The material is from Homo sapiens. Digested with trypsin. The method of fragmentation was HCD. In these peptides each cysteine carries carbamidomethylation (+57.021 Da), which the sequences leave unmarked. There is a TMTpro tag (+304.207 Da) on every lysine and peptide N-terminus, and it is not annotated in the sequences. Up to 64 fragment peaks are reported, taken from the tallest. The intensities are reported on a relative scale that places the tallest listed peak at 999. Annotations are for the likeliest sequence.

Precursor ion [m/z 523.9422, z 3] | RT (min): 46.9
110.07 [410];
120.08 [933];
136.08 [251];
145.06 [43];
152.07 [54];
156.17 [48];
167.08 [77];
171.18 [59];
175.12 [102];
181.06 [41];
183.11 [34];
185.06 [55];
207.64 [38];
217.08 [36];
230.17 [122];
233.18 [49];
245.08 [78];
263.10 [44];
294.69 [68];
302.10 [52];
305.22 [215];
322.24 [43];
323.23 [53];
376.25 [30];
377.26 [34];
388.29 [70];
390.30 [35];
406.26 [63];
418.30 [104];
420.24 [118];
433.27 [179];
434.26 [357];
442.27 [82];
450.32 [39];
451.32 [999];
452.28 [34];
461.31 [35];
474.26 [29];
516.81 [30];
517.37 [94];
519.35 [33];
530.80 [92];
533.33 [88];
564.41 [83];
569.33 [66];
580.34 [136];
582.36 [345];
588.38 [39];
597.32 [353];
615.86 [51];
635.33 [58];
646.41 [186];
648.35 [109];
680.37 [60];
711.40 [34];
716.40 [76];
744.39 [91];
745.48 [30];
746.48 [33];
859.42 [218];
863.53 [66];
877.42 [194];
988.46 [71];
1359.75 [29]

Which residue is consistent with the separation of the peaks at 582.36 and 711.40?
The two peaks differ by 129.04; this matches glutamate (E), residue mass 129.04.

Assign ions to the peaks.
451.32 y1; 582.36 y2; 711.40 y3; 434.26 b1; 597.32 b2; 744.39 b3; 859.42 b4; 988.46 b5; 406.26 a1; 569.33 a2; 716.40 a3; 217.08 internal-DE-CO; 245.08 internal-DE; 263.10 internal-FD; 120.08 Imm-F; 136.08 Imm-Y; 305.22 intact tag

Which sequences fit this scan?
EYFDEMK
Certainty: 98%
Runners-up: nothing close

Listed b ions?
b1, b2, b3, b4 and b5.

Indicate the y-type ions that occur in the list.
y1, y2 and y3.

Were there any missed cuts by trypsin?
None were missed.

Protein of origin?
Sorting nexin-7 (SNX7, Q9UNH6), residues 216 to 222.